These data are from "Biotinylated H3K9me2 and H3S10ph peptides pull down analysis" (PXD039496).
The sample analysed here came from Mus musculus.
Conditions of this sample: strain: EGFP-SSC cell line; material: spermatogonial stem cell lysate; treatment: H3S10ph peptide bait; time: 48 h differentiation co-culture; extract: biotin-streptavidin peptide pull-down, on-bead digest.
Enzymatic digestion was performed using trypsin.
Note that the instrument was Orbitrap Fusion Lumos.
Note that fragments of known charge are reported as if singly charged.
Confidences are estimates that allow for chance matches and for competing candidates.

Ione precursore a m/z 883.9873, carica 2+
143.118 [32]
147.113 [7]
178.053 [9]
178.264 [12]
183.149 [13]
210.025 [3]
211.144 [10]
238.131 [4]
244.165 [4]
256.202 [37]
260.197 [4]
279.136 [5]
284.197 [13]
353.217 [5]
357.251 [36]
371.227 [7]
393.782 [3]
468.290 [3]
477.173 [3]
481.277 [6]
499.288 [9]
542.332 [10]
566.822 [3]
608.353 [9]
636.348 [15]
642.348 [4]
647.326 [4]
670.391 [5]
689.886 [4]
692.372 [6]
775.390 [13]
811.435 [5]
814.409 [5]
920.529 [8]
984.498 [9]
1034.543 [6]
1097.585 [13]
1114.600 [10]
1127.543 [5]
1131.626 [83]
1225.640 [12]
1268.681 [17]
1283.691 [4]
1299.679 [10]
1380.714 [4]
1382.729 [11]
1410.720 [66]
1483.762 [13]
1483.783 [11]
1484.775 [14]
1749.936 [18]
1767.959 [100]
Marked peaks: y1 at 147.113, y2 at 260.197, y3 at 357.251, y5 at 542.332, y6 at 670.391, y8 at 920.529, y10 at 1131.626, y11 at 1268.681, y13 at 1483.783, b2 at 284.197, b3 at 371.227, b4 at 499.288, b5 at 636.348, b8 at 984.498, b9 at 1097.585, b10 at 1225.640, b12 at 1410.720, y4-NH3 at 468.290, y10-NH3 at 1114.600, b3-H2O at 353.217, b4-H2O at 481.277, a1 at 143.118, a2 at 256.202, a5 at 608.353, a12 at 1382.729, PI-CO internal at 183.149, PI internal at 211.144, PNHLQG internal at 647.326, y13 M+1 at 1484.775
Possible peptides:
* (+57.02)-ILSQHPNHLQGQPIK (confidence 75%)
Measured neutral mass: 1765.960 Da